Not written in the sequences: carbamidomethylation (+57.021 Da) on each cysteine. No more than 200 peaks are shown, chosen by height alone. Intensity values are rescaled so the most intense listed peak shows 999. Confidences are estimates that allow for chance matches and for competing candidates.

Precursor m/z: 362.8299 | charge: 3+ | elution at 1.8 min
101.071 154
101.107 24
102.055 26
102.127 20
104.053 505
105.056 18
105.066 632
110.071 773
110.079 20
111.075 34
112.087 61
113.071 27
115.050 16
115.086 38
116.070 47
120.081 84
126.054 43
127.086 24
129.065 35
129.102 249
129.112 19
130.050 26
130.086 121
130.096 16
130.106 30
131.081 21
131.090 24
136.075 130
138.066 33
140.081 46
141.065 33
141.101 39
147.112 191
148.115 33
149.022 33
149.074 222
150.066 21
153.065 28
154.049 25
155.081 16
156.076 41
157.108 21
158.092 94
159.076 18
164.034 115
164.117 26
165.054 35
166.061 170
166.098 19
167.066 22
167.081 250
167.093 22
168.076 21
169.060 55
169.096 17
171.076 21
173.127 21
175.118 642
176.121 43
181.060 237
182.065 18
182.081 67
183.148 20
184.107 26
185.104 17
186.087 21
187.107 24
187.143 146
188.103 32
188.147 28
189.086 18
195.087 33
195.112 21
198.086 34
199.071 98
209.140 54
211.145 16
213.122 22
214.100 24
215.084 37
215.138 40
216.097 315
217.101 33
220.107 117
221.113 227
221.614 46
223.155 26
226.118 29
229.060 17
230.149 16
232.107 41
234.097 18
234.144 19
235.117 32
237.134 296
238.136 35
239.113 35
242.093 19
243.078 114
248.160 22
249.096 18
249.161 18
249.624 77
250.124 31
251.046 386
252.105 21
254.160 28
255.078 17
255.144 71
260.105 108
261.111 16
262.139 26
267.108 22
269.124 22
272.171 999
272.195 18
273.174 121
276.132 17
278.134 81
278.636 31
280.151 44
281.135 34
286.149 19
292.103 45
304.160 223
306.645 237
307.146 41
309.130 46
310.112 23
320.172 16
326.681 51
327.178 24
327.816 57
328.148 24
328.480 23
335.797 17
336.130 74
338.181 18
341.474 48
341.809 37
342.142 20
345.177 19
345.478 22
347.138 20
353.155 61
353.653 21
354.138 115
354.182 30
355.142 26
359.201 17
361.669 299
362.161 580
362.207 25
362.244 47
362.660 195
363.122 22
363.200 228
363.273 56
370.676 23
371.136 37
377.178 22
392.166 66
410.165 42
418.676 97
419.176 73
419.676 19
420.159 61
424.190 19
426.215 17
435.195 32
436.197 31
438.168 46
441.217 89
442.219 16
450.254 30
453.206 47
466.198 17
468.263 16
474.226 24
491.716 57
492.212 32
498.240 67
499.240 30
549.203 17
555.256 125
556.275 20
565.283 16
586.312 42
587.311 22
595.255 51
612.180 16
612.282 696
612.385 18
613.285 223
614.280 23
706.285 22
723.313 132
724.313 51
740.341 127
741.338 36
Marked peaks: 101.071 immonium Q, 102.055 immonium E, 104.053 immonium M, 105.056 immonium M isotope, 110.071 immonium H, 111.075 immonium H isotope, 112.087 immonium R-NH3, 129.112 immonium R, 157.108 y1-H2O, 158.092 y1-NH3, 175.118 y1, 176.121 y1 isotope, 188.103 a2, 198.086 b2-H2O, 199.071 b2-NH3, 216.097 b2, 217.101 b2 isotope, 221.113 y3++, 221.614 y3++ isotope, 249.624 y4++, 250.124 y4++ isotope, 278.134 y5++, 278.636 y5++ isotope, 286.149 y2-H2O, 304.160 y2, 306.645 y6++, 307.146 y6++ isotope, 309.130 int GGGH, 347.138 b3, 370.676 y7++, 392.166 b8++, 424.190 y3-NH3, 441.217 y3, 442.219 y3 isotope, 498.240 y4, 499.240 y4 isotope, 555.256 y5, 595.255 y6-NH3, 612.282 y6, 613.285 y6 isotope, 723.313 y7-NH3, 724.313 y7-NH3 isotope, 740.341 y7, 741.338 y7 isotope
Candidate: SQMQGGGHER, 0.99
Elemental formula: C41H67N17O16S
Calculated monoisotopic mass: 1085.4672 Da
Cleavages seen: 8 of 9
Order not shown by the fragments: S1-Q2

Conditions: Enzyme used for proteolysis: trypsin. MS instrument: Q Exactive | fragmentation: HCD.